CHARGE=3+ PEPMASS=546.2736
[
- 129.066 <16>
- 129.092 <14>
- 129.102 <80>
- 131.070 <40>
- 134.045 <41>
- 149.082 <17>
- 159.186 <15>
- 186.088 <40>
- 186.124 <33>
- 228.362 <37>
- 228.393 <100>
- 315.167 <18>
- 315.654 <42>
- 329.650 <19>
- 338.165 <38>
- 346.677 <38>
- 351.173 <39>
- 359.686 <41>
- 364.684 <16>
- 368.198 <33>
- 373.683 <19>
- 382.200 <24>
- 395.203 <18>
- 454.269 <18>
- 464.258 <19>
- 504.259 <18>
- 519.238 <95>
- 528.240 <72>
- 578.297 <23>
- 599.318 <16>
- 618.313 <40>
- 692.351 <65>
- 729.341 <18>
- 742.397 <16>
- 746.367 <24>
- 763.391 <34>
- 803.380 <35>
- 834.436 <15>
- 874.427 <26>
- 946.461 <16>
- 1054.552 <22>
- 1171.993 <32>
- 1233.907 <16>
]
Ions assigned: 134.045 = y1, 519.238 = y5, 618.313 = y6, 746.367 = y7, 373.683 = y7++, 803.380 = y8, 874.427 = y9, 464.258 = b5, 578.297 = b6, 692.351 = b7, 346.677 = b7++, 763.391 = b8, 382.200 = b8++, 834.436 = b9, 729.341 = y7-NH3, 364.684 = y7-H2O++, 338.165 = b7-NH3++, 129.066 = int AG, 186.088 = int NA, 186.124 = int GK, 315.167 = int GKE
Peptide call: LGHGVNNAAGQVGKEAD
P(correct): 99%
Other candidates: n/a
Modifications: none | Formula: C67H109N23O25 | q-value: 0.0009 | Protein match: Suprabasin (SBSN, Q6UWP8) | Precursor neutral mass: 1635.799 Da | Residues the ladder does not order: L1-V5, G13-A16

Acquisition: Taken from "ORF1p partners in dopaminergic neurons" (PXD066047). Organisms in this study: Homo sapiens and Mus musculus. Digestion enzyme: trypsin. Instrument used: Orbitrap Exploris 480. Fragmentation used: HCD.